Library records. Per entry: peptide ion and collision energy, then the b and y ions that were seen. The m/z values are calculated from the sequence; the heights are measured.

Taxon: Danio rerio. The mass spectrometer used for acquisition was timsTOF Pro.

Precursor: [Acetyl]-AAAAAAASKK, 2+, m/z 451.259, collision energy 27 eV
(185.0921,232)(b(2)) (256.1292,297)(b(3)) (275.2078,504)(y(2))
(327.1663,356)(b(4)) (362.2398,287)(y(3)) (398.2034,257)(b(5))
(433.2769,860)(y(4)) (469.2405,45)(b(6)) (504.3140,999)(y(5))
(540.2776,242)(b(7)) (575.3511,974)(y(6)) (646.3882,698)(y(7))
(717.4254,643)(y(8)) (755.4046,158)(b(9)) (788.4625,386)(y(9))

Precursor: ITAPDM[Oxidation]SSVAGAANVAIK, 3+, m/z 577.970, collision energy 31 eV
(215.1390,177)(b(2)) (260.1969,154)(y(2)) (272.6763,300)(y(5)++)
(286.1761,132)(b(3)) (331.2340,250)(y(3)) (343.7134,286)(y(7)++)
(372.2242,250)(y(8)++) (383.2289,54)(b(4)) (407.7427,136)(y(9)++)
(430.3024,218)(y(4)) (498.2558,459)(b(5)) (544.3453,159)(y(5))
(615.3824,681)(y(6)) (645.2913,227)(b(6)) (686.4196,263)(y(7))
(723.8665,300)(y(15)++) (732.3232,41)(b(7)) (743.4410,999)(y(8))
(759.3851,59)(y(16)++) (809.9089,127)(y(17)++) (814.4781,486)(y(9))
(819.3553,104)(b(8)) (913.5466,54)(y(10)) (918.4237,132)(b(9))
(989.4608,41)(b(10)) (1000.5786,45)(y(11)) (1046.4823,59)(b(11))
(1117.5194,91)(b(12)) (1188.5565,109)(b(13))

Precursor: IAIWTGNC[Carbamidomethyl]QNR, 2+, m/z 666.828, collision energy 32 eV
(289.1619,189)(y(2)) (298.2125,181)(b(3)) (417.2205,47)(y(3))
(484.2918,236)(b(4)) (577.2511,256)(y(4)) (585.3395,252)(b(5))
(642.3610,35)(b(6)) (691.2940,480)(y(5)) (748.3155,999)(y(6))
(756.4039,98)(b(7)) (849.3632,838)(y(7)) (1035.4425,456)(y(8))
(1148.5266,208)(y(9)) (1219.5637,102)(y(10))

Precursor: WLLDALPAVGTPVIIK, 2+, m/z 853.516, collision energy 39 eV
(260.1969,12)(y(2)) (373.2809,12)(y(3)) (413.2547,7)(b(3))
(472.3493,2)(y(4)) (528.2817,49)(b(4)) (569.4021,15)(y(5))
(599.3188,216)(b(5)) (670.4498,17)(y(6)) (712.4028,211)(b(6))
(727.4713,80)(y(7)) (809.4556,8)(b(7)) (826.5397,12)(y(8))
(880.4927,5)(b(8)) (897.5768,6)(y(9)) (979.5612,11)(b(9))
(994.6295,999)(y(10)) (1036.5826,3)(b(10)) (1107.7136,80)(y(11))
(1137.6302,12)(b(11)) (1178.7507,9)(y(12)) (1293.7777,8)(y(13))
(1333.7515,6)(b(13)) (1406.8617,2)(y(14)) (1446.8356,1)(b(14))
(1559.9196,1)(b(15))

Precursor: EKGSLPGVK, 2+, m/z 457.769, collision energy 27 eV
(246.1812,196)(y(2)) (258.1448,285)(b(2)) (303.2027,89)(y(3))
(315.1663,410)(b(3)) (400.2554,963)(y(4)) (402.1983,303)(b(4))
(513.3395,98)(y(5)) (600.3715,919)(y(6)) (612.3351,178)(b(6))
(657.3930,999)(y(7)) (669.3566,187)(b(7)) (768.4250,80)(b(8))
(785.4880,178)(y(8))